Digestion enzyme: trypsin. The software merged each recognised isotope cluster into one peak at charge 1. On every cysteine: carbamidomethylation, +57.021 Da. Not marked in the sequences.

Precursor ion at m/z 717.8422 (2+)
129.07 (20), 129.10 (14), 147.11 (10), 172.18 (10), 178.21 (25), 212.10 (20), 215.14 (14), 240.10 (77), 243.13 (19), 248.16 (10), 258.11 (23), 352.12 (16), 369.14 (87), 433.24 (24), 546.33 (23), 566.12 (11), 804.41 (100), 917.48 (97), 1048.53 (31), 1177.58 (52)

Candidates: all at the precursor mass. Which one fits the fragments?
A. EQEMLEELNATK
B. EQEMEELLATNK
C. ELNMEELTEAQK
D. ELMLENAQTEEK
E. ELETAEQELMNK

(A)
Matches (b and y ions) = 9 for A, 7 for B, 2 for C, 2 for D and 2 for E.

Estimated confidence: 0.99
Ions assigned: 804.41 (y7), 917.48 (y8), 369.14 (b3-H2O), 240.10 (b2-H2O), 1177.58 (y10), 1048.53 (y9), 433.24 (y4), 258.11 (b2), 546.33 (y5), 243.13 (internal-LE), 129.10 (y1-H2O), 215.14 (internal-LE-CO), 248.16 (y2), 147.11 (y1)